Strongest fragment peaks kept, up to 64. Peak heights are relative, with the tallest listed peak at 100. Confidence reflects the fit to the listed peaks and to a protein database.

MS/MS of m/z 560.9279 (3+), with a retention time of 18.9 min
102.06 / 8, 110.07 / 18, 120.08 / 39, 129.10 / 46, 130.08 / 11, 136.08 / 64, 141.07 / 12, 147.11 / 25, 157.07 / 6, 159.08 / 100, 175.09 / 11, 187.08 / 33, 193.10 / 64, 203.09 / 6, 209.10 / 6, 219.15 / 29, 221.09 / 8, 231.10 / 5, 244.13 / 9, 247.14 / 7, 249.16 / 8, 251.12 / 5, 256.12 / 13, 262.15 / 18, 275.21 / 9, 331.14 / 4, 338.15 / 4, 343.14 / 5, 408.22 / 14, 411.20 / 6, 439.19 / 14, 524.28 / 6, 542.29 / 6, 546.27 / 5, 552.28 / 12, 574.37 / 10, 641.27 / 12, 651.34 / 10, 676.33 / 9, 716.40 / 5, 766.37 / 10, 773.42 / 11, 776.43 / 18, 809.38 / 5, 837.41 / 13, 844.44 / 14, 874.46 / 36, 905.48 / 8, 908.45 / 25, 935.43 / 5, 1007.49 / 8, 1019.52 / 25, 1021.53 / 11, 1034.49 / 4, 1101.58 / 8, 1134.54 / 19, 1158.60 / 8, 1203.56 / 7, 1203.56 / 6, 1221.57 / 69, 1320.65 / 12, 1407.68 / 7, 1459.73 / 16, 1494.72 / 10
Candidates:
1. DASSVSDNESDWLKK, near certain
PTMs: none
Calculated monoisotopic mass: 1679.7639 Da
Share of listed intensity explained: 19%
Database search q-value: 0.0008
Observed mass: 1679.762 Da
Stretches of unproven order: D1-A2, S10-D11, W12-L13
Fragment ions: 275.21 [y2]; 574.37 [y4]; 776.43 [y6]; 905.48 [y7]; 1019.52 [y8]; 1134.54 [y9]; 1221.57 [y10]; 1320.65 [y11]; 1407.68 [y12]; 1494.72 [y13]; 1203.56 [y10-H2O]; 102.06 [immonium E]

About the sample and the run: Protein digestion was performed with trypsin.